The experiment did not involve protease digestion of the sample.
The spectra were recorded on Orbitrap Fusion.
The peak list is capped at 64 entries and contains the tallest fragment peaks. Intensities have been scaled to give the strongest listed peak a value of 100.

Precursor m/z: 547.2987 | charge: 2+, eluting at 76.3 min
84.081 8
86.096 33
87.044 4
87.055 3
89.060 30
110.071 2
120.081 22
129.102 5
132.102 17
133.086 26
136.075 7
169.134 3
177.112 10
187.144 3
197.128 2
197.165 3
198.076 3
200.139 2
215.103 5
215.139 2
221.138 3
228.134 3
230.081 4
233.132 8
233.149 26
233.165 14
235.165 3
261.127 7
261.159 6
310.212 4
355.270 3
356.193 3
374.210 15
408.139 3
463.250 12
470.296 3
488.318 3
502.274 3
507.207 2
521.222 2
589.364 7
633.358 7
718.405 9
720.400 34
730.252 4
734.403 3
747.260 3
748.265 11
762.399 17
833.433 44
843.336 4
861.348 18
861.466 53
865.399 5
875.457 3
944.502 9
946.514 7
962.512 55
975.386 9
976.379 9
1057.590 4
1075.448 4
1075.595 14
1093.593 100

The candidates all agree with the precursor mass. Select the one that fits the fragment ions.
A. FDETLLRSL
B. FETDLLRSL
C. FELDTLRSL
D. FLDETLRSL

Candidate D.

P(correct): 99%
Fragment assignments: 132.10 -> y1; 488.32 -> y4; 589.36 -> y5; 718.41 -> y6; 833.43 -> y7; 946.51 -> y8; 261.16 -> b2; 875.46 -> b7; 233.17 -> a2; 86.10 -> imm. L/I; 120.08 -> imm. F